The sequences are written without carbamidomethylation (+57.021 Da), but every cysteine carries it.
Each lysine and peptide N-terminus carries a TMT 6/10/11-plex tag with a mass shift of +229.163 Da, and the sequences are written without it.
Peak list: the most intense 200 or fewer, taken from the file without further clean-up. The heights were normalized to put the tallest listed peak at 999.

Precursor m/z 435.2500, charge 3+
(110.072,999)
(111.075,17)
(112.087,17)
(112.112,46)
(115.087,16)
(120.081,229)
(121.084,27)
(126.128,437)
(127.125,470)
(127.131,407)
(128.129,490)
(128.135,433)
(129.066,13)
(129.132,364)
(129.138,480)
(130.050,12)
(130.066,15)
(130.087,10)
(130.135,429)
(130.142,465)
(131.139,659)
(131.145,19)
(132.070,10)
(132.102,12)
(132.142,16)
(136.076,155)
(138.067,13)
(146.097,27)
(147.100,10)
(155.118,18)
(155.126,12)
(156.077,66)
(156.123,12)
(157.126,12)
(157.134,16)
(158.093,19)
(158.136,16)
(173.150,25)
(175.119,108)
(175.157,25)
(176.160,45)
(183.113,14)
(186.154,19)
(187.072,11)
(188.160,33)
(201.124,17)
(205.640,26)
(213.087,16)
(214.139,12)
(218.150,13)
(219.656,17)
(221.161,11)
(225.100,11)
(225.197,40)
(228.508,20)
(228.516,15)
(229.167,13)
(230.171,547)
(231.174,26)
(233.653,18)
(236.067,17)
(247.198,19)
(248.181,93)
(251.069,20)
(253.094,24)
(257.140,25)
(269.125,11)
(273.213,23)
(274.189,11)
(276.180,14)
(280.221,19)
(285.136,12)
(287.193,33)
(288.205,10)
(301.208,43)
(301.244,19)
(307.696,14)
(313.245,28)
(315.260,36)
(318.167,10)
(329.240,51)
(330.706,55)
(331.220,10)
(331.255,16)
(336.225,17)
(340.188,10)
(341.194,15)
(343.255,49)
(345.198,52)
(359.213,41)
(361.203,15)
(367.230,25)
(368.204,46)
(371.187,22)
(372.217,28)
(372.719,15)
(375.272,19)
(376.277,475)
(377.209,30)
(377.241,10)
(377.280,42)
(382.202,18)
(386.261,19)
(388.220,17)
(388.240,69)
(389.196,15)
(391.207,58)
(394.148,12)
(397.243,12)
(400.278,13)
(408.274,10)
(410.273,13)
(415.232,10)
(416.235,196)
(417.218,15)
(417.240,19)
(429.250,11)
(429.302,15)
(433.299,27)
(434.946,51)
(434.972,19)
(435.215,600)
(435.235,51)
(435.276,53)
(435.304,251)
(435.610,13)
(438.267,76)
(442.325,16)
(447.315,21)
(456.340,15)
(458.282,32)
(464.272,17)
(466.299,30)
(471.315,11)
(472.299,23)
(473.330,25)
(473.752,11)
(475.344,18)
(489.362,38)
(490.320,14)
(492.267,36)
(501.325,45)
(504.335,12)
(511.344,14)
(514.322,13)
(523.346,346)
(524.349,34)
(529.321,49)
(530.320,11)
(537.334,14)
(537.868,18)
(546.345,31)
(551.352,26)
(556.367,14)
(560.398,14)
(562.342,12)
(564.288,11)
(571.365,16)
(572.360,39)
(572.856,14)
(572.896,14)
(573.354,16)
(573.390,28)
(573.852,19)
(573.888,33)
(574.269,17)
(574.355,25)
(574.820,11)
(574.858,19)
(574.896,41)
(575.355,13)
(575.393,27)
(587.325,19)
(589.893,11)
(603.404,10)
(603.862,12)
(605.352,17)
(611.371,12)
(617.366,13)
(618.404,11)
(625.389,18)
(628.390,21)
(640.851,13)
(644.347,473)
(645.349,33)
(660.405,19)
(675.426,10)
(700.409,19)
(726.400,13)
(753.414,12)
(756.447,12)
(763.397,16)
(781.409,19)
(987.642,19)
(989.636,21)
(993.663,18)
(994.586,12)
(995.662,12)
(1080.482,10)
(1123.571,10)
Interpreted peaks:
m/z 376.277: y1
m/z 523.346: y2
m/z 660.405: y3
m/z 330.706: y3^2
m/z 388.220: y4^2
m/z 287.193: b1
m/z 416.235: b2
m/z 529.321: b3
m/z 644.347: b4
m/z 781.409: b5
m/z 391.207: b5^2
m/z 763.397: b5-H2O
m/z 382.202: b5-H2O^2
m/z 388.240: a2
m/z 501.325: a3
m/z 753.414: a5
m/z 429.250: prec-H2O^3
m/z 225.100: int(DH-CO)
m/z 253.094: int(DH)
m/z 257.140: int(HF-CO)
m/z 285.136: int(HF)
m/z 110.072: immonium H
m/z 120.081: immonium F
m/z 230.171: tag ion
m/z 126.128: reporter
m/z 127.125: reporter
m/z 127.131: reporter
m/z 128.129: reporter
m/z 128.135: reporter
m/z 129.132: reporter
m/z 129.138: reporter
m/z 130.135: reporter
m/z 130.142: reporter
m/z 131.139: reporter
m/z 131.145: reporter
m/z 111.075: immonium H isotope
m/z 121.084: immonium F isotope
m/z 231.174: tag ion isotope
m/z 377.280: y1 isotope
m/z 417.240: b2 isotope
m/z 524.349: y2 isotope
m/z 530.320: b3 isotope
m/z 645.349: b4 isotope
Putative peptide: GEIDHFK, near certain
Calculated monoisotopic mass: 1302.7338 Da | Error: -4.3 ppm | Matched intensity: 67% | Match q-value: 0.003 | Species: Saccharomyces cerevisiae | Specificity: one end was not made by the enzyme

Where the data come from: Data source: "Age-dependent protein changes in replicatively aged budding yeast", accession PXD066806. The sample derives from Saccharomyces cerevisiae. Sample conditions: strain: BY4743 (diploid); material: isolated nuclei. Digestion enzyme: trypsin. The mass spectrometer was Q Exactive.